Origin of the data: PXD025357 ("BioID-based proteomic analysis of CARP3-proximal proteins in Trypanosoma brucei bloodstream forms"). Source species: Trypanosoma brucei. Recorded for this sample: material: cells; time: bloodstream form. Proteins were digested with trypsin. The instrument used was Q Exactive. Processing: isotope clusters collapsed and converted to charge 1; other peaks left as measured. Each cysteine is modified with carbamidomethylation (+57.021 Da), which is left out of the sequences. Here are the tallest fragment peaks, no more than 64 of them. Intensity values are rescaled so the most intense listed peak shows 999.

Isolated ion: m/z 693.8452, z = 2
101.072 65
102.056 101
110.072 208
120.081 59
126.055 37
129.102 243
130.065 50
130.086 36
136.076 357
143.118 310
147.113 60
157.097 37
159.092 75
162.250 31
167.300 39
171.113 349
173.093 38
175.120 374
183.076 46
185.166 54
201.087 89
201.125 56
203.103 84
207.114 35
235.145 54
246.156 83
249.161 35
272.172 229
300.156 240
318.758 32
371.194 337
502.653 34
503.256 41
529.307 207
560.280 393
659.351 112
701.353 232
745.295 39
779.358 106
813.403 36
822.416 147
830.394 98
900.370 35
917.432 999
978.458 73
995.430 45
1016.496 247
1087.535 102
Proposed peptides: {"AVEAVSEGDASVPR": 0.99}
Mods: none | Calculated monoisotopic mass: 1385.6787 Da | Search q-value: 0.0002 | Source protein: HECT-type E3 ubiquitin transferase (Tb08.29O9.320, Q580G4) | Species: Trypanosoma brucei | Measured neutral mass: 1385.676 Da | Order taken from the database: A1-V2, G8-D9, A10-V12
Assignments: 917.432 [y9]; 175.120 [y1]; 171.113 [b2]; 371.194 [b4]; 143.118 [a2]; 1016.496 [y10]; 300.156 [b3]; 701.353 [y7]; 272.172 [y2]; 529.307 [y5]; 1087.535 [y11]; 102.056 [Imm-E]; 830.394 [y8]; 201.087 [internal-EA]; 183.076 [internal-EA-18]; 173.093 [internal-EA-28]